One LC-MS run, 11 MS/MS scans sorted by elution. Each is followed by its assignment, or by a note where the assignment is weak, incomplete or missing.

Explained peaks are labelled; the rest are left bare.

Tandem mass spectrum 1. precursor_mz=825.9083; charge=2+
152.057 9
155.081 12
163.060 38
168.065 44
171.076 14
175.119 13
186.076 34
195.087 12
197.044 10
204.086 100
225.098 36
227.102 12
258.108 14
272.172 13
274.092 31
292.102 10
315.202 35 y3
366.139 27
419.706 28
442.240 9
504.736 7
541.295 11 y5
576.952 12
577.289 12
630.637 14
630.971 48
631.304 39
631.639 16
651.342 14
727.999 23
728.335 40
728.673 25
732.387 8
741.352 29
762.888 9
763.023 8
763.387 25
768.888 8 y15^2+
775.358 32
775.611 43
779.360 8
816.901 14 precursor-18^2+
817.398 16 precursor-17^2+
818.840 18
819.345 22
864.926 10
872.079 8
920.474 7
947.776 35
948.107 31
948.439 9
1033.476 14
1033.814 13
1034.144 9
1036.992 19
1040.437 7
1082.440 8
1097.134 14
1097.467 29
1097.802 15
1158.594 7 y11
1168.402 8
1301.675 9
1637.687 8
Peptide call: NPSGHTQSVTTPEPAK
Est. probability: 0.30
Next best: RMFGGPGTASRPSSSR 0.25
The fragments do not clearly separate these candidates.
Neutral mass: 1649.802 Da

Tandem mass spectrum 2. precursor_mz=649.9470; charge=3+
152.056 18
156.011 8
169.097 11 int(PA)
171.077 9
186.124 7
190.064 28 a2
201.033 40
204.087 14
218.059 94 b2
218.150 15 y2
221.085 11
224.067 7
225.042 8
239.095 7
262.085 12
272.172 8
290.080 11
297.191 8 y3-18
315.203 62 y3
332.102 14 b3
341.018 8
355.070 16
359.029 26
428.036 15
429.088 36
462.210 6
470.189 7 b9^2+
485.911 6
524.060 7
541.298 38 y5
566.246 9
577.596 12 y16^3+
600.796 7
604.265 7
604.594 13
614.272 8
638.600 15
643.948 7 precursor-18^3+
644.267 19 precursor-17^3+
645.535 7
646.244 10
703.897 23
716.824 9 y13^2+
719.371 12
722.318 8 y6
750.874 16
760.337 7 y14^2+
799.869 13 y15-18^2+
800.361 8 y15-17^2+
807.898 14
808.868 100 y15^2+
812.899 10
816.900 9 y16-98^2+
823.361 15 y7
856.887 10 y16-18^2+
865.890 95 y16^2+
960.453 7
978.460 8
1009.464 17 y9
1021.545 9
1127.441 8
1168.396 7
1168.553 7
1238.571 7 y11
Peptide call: GC(cam)NPSGHTQSVTT(ph)PEPAK
Est. probability: 0.80
Next best: GC(cam)NPSGHTQSVT(ph)TPEPAK 0.15
Too few site-determining ions to place the modification firmly.
Neutral mass: 1946.819 Da

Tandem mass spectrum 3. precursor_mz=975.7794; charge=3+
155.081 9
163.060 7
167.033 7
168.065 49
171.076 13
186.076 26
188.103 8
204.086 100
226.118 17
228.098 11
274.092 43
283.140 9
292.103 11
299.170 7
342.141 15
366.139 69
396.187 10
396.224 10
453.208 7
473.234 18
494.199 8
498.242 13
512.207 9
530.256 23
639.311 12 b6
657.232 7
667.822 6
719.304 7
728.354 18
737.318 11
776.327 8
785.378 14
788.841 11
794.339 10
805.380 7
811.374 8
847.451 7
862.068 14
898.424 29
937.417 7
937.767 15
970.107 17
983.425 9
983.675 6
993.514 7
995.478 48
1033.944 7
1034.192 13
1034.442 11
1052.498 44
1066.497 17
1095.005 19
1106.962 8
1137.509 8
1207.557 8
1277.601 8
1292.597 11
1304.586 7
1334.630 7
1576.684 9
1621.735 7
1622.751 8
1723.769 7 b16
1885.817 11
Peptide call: LDVSHSDTEESVTDHAGPPSSELQGSDK at M+1
Est. probability: 0.50
Next best: C(cam)NEC(cam)DKAFNQQSQLSHHRIHTGEK at M+1 0.05
The fragments do not clearly separate these candidates.
Neutral mass: 2924.316 Da (M+1 peak)

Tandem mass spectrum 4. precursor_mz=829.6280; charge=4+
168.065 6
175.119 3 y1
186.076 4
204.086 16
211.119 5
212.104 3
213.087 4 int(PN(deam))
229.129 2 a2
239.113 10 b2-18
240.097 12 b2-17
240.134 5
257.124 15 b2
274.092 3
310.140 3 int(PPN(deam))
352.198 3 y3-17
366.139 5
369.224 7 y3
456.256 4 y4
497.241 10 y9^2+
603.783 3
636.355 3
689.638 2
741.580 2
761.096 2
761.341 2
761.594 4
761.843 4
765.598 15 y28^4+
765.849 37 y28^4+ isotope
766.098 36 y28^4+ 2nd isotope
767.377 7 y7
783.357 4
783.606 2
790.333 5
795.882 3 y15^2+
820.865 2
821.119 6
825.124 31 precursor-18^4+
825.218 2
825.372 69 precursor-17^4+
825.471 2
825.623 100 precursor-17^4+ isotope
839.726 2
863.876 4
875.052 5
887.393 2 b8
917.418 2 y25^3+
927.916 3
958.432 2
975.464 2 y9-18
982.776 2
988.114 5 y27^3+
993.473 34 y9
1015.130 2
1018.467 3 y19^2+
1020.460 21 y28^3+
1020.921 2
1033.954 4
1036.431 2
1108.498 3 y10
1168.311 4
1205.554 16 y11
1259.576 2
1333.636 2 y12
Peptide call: QQPPN(deam)SFSQQHSETQGAEKPDPESSHSPPR
Est. probability: 0.75
Next best: none
Neutral mass: 3314.483 Da

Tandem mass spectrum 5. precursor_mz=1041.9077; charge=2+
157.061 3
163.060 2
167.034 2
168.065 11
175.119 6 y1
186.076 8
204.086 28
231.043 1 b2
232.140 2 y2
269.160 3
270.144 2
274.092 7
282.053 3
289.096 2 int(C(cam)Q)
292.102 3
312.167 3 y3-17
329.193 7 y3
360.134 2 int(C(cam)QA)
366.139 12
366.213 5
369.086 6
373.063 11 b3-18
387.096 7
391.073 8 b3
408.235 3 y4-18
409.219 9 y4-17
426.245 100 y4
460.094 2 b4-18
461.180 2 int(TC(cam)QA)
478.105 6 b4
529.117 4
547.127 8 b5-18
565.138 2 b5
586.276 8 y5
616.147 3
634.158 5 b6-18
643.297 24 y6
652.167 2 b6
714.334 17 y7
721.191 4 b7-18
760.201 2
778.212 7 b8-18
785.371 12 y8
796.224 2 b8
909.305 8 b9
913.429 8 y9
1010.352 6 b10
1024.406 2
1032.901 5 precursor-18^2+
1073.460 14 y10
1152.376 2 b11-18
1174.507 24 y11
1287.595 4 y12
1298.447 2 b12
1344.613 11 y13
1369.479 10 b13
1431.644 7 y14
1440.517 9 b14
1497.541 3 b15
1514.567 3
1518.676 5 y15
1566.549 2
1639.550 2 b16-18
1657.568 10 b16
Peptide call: C(pyrocam)SC(cam)SSSSGLTC(cam)QAAGC(cam)PPGR
Est. probability: 0.75
Next best: none
Neutral mass: 2081.801 Da

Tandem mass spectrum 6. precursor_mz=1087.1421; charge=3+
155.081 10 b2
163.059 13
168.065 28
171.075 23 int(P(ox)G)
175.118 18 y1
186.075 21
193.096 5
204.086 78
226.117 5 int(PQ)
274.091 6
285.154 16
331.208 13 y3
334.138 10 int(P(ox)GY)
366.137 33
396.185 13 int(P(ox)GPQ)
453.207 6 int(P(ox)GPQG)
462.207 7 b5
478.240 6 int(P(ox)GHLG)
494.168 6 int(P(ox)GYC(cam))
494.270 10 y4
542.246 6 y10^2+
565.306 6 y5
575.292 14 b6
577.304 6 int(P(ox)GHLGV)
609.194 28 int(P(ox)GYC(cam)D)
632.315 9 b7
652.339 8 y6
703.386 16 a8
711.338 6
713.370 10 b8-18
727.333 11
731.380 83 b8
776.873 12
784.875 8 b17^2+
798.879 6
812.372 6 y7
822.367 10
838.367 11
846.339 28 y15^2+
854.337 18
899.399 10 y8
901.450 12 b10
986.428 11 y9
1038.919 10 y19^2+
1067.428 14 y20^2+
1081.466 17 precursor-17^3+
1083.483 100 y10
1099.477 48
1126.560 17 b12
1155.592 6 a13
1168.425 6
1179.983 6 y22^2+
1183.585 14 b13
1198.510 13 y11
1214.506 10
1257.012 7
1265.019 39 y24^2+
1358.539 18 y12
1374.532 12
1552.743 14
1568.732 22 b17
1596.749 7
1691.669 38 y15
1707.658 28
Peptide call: GPP(ox)GHLGVP(ox)GPQGP(ox)SGQP(ox)GYC(cam)DPSSC(cam)SAYGVR
Est. probability: 0.65
Next best: GP(ox)PGHLGVP(ox)GPQGP(ox)SGQP(ox)GYC(cam)DPSSC(cam)SAYGVR 0.05
Too few site-determining ions to place the modification firmly.
Neutral mass: 3258.404 Da

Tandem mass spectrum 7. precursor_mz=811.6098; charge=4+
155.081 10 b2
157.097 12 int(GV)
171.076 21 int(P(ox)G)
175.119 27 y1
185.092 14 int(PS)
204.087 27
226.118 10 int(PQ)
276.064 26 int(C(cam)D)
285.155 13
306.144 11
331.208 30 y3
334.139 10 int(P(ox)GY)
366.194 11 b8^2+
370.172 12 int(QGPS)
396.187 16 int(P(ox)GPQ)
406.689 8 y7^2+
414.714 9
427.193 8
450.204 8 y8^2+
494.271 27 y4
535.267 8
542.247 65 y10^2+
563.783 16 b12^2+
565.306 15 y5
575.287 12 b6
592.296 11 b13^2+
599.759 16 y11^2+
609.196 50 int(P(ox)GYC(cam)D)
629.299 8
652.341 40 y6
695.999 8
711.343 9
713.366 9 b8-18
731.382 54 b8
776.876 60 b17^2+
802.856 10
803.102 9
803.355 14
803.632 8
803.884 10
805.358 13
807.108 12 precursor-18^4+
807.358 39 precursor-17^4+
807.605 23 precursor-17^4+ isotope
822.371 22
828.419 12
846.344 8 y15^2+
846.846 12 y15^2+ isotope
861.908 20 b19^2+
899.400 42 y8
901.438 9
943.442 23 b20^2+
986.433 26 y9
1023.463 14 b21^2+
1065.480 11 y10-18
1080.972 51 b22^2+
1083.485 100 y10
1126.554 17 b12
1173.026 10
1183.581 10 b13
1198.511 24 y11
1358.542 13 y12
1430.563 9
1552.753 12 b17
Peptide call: GPP(ox)GHLGVP(ox)GPQGPSGQP(ox)GYC(cam)DPSSC(cam)SAYGVR
Est. probability: 0.65
Next best: GP(ox)PGHLGVP(ox)GPQGPSGQP(ox)GYC(cam)DPSSC(cam)SAYGVR 0.05
Too few site-determining ions to place the modification firmly.
Neutral mass: 3242.410 Da

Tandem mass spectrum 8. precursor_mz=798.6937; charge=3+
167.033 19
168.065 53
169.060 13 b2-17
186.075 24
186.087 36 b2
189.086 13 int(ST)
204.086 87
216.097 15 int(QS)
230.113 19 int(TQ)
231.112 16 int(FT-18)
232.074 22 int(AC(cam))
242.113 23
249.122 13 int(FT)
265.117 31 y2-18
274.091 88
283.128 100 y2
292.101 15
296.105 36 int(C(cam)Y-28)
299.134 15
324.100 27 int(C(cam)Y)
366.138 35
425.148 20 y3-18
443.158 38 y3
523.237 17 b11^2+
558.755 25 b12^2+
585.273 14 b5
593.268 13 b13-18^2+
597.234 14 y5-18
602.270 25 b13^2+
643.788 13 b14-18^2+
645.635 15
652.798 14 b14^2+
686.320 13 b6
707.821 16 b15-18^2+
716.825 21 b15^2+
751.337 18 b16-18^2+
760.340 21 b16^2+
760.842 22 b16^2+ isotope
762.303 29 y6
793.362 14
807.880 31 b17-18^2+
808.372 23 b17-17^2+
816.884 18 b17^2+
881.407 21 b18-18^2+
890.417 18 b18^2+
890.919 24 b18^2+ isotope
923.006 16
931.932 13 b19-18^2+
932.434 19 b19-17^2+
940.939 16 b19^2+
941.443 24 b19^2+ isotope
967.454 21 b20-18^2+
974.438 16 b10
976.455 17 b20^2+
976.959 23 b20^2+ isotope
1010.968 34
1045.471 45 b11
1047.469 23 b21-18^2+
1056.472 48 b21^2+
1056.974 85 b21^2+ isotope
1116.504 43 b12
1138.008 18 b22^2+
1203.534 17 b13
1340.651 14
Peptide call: GQYVHTGSSGAASTQSLFTAC(cam)YT
Est. probability: 0.99
Next best: none
Modified residues: carbamidomethylation on C21
Chemical formula: C102H152N28O37S
Cleavages seen: 16 of 22
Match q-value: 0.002
Neutral mass: 2393.059 Da
Specificity: one end was not made by the enzyme

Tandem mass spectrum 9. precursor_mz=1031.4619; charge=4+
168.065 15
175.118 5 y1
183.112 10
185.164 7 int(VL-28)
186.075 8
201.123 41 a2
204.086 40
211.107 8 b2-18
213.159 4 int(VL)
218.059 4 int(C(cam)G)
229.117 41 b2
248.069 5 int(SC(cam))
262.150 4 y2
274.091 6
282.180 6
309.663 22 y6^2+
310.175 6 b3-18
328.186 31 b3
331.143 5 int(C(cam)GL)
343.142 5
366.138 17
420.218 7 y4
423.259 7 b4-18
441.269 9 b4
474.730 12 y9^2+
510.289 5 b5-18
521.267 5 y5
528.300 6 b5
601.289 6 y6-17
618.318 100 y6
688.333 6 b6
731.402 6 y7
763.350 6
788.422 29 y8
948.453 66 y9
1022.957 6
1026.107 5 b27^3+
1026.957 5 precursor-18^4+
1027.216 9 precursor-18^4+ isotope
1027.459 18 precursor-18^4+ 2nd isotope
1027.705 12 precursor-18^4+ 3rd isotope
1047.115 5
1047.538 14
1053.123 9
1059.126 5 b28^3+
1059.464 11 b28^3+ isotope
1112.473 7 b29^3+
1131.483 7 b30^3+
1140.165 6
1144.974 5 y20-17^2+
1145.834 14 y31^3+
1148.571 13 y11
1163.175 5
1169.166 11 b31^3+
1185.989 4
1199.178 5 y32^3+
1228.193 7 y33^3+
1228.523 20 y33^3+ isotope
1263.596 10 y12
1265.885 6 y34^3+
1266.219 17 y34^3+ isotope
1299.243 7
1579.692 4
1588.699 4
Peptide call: EVVLSC(cam)PN(deam)GGSLTHTYTHIESC(cam)QC(cam)QDTVC(cam)GLPTGTSR
Est. probability: 0.85
Next best: none
Modified residues: carbamidomethylation on C6, deamidation on N8, carbamidomethylation on C22, carbamidomethylation on C24 and carbamidomethylation on C29
Chemical formula: C168H268N50O63S4
Cleavages seen: 16 of 36
Neutral mass: 4121.818 Da

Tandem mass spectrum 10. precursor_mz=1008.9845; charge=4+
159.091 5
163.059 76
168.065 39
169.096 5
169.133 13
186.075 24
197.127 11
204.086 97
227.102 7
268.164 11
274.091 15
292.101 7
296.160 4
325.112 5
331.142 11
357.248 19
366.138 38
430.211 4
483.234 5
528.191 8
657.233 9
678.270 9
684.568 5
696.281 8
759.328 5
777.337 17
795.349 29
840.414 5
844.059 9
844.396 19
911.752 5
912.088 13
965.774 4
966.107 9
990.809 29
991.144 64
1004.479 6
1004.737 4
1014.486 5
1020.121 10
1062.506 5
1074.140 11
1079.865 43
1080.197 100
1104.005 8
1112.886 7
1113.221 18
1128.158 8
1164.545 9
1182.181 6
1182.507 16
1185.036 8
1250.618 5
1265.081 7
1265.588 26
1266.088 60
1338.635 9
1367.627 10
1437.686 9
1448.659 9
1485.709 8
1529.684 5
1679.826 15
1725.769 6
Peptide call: not identified
Neutral mass: 4031.909 Da

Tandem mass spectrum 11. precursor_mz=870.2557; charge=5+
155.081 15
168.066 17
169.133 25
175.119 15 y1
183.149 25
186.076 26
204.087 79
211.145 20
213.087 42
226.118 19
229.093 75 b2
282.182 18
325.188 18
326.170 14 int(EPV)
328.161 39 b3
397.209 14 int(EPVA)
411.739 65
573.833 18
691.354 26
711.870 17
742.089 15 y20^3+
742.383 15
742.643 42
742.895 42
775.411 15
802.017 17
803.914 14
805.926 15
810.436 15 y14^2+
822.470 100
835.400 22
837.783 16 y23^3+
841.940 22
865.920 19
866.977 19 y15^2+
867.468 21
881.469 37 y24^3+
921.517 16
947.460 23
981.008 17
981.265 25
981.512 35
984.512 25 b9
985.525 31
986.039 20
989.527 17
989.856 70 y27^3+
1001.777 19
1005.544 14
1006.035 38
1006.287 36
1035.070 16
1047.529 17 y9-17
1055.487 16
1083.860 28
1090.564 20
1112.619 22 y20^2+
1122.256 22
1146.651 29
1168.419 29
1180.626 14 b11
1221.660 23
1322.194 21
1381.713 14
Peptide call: NNVVSVNKEPVAEPDIMATN(deam)GVVHVITNVLQPPANRPQER
Est. probability: 0.75
Next best: none
Neutral mass: 4346.242 Da

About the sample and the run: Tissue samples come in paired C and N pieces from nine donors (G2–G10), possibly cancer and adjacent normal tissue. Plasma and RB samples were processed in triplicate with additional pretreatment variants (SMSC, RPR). The protease here was trypsin. Which fragmentation method? HCD.